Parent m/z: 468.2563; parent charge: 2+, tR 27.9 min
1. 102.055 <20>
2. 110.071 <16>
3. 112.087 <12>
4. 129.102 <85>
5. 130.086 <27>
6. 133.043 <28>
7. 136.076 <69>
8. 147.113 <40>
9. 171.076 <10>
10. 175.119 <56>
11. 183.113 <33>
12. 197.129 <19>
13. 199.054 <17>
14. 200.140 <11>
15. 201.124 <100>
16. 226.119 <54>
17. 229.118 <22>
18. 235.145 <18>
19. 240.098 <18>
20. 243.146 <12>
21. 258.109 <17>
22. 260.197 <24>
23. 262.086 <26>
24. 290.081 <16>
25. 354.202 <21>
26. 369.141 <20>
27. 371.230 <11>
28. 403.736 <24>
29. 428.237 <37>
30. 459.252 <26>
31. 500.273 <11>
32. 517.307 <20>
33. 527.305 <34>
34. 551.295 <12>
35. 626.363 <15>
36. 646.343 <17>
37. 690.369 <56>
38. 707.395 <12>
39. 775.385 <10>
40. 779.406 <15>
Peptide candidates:
  EVYVNRR (probable, 90%)
Molecular formula: C40H66N14O12 | Precursor error: -0.4 ppm | Backbone bonds with an ion: 3 of 6 | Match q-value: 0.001 | Species: Fusobacterium nucleatum | Neutral mass: 934.498 Da | Stretches of unproven order: Y3-R6
Explained peaks:
1. 102.055 <20> <a1>
2. 110.071 <16> <?>
3. 112.087 <12> <immonium R-NH3>
4. 129.102 <85> <?>
5. 130.086 <27> <?>
6. 133.043 <28> <?>
7. 136.076 <69> <immonium Y>
8. 147.113 <40> <?>
9. 171.076 <10> <?>
10. 175.119 <56> <y1>
11. 183.113 <33> <?>
12. 197.129 <19> <?>
13. 199.054 <17> <?>
14. 200.140 <11> <?>
15. 201.124 <100> <a2>
16. 226.119 <54> <?>
17. 229.118 <22> <b2>
18. 235.145 <18> <?>
19. 240.098 <18> <?>
20. 243.146 <12> <?>
21. 258.109 <17> <?>
22. 260.197 <24> <?>
23. 262.086 <26> <?>
24. 290.081 <16> <?>
25. 354.202 <21> <y5^2+>
26. 369.141 <20> <?>
27. 371.230 <11> <?>
28. 403.736 <24> <y6^2+>
29. 428.237 <37> <y3-NH3>
30. 459.252 <26> <p-H2O^2+>
31. 500.273 <11> <?>
32. 517.307 <20> <?>
33. 527.305 <34> <y4-NH3>
34. 551.295 <12> <?>
35. 626.363 <15> <?>
36. 646.343 <17> <?>
37. 690.369 <56> <y5-NH3>
38. 707.395 <12> <y5>
39. 775.385 <10> <?>
40. 779.406 <15> <?>

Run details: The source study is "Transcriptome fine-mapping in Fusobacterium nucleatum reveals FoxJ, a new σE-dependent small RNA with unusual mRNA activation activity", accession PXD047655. The sample derives from Fusobacterium nucleatum subsp. nucleatum ATCC 23726. Sample conditions: strain: ATCC 23726; material: cells; genome: NZ_CP028109.1. Protease for the digest: trypsin. Fragmentation by HCD; spectra measured on Orbitrap Fusion.